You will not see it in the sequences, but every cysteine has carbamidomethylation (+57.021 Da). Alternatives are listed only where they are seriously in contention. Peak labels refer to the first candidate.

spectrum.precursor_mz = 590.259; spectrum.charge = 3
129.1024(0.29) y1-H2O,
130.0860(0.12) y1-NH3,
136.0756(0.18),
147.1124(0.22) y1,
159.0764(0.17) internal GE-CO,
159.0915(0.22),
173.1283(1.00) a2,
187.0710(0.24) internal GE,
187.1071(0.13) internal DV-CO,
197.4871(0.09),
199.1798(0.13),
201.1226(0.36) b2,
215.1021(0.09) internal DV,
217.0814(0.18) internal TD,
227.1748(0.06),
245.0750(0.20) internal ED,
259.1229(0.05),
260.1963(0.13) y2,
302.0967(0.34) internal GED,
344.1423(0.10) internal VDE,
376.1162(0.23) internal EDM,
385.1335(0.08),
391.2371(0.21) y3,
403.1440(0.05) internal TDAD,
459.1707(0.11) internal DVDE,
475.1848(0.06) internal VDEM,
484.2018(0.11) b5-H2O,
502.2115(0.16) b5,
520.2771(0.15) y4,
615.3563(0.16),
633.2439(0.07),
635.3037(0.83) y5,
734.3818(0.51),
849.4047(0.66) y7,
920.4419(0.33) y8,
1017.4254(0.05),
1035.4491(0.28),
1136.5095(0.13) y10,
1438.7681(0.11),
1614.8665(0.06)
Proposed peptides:
- SLGEDMTDADVDEMIK 0.99
Modified residues: none; Molecular formula: C71H117N17O31S2; Calculated monoisotopic mass: 1767.7543 Da; Protein match: Calmodulin (SMACR_07478, A0A8S8ZKJ6); Observed mass: 1767.755 Da

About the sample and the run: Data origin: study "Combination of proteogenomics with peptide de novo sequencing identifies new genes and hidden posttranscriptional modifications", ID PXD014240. The sample derives from Sordaria macrospora. The sample: strain: R19027 (wild type); genotype: wild type; genome: PRJNA391581; material: mycelium; time: 7 days; medium: BMM liquid medium; method: trypsin digestion, pH 8. Protease for the digest: trypsin.